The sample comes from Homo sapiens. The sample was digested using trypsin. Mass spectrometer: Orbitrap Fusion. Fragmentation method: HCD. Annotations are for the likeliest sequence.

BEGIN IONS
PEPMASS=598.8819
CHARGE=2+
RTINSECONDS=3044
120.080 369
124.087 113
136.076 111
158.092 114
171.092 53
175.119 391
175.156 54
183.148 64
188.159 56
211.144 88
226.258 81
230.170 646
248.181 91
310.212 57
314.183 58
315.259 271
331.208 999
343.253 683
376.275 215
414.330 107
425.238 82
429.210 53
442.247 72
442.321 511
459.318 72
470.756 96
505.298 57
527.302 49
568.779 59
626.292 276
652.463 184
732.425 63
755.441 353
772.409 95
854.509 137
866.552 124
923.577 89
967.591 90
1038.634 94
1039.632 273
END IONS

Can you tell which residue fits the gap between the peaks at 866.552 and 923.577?
Observed 57.025, residue mass 57.021, matched to glycine (G).

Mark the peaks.
y1+ 175.119, y3+ 331.208, y7+ 755.441, y8+ 854.509, b1+ 343.253, b2+ 442.321, b4+ 652.463, b6+ 866.552, b7+ 923.577, y1-NH3+ 158.092, y3-NH3+ 314.183, y4-NH3+ 429.210, a1+ 315.259, a2+ 414.330, internal PL-CO 183.148, internal PL 211.144, internal VPL 310.212, internal PLVN[Deamidated] 425.238, tag ion 230.170

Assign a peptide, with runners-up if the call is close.
[TMT6plex]-LVPLVN[Deamidated]GVR
Posterior probability: 0.99

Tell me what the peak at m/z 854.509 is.
The peak at m/z 854.509 is y8+: the last 8 residues (VPLVNGVR), charge 1+.

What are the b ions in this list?
b1, b2, b4, b6 and b7.

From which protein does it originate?
Monofunctional C1-tetrahydrofolate synthase, mitochondrial (MTHFD1L, Q6UB35), residues 522 to 530.

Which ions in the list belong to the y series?
y1, y3, y7 and y8.